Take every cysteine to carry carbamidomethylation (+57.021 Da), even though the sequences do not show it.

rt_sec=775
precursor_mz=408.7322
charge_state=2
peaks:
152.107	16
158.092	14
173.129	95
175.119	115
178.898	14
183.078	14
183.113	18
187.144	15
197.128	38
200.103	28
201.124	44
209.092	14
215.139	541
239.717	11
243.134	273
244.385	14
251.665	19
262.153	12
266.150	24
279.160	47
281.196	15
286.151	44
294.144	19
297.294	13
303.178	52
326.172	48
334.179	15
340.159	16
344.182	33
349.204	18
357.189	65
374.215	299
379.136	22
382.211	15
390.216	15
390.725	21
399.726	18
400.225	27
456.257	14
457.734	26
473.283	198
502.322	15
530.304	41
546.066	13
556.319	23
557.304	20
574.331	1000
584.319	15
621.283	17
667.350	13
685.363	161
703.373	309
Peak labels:
175.119,y1
303.178,y2
374.215,y3
473.283,y4
574.331,y5
703.373,y6
243.134,b2
344.182,b3
158.092,y1-NH3
286.151,y2-NH3
357.189,y3-NH3
456.257,y4-NH3
556.319,y5-H2O
557.304,y5-NH3
685.363,y6-H2O
326.172,b3-H2O
215.139,a2
399.726,parent-H2O++
173.129,int TV-CO
183.113,int TV-H2O
200.103,int AQ
201.124,int TV
Call: LETVAQR
Posterior probability: 99%
Formula: C34H61N11O12 | Precursor error: -0.3 ppm | Matched intensity: 86% | Backbone bonds with an ion: 6 of 6 | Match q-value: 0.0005 | Protein match: Constitutive coactivator of PPAR-gamma-like protein 2 (FAM120C, Q9NX05) | Location: 1087-1093 | Organism: Homo sapiens | Neutral mass: 815.450 Da

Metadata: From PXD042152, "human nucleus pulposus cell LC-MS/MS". Origin (species): Homo sapiens. Experimental condition: material: nucleus pulposus cells; treatment: antibody immunoprecipitation; extract: co-immunoprecipitate, SDS-PAGE in-gel digest. The enzyme used for digestion was trypsin. Mass spectrometer: Q Exactive. Fragmentation method: HCD.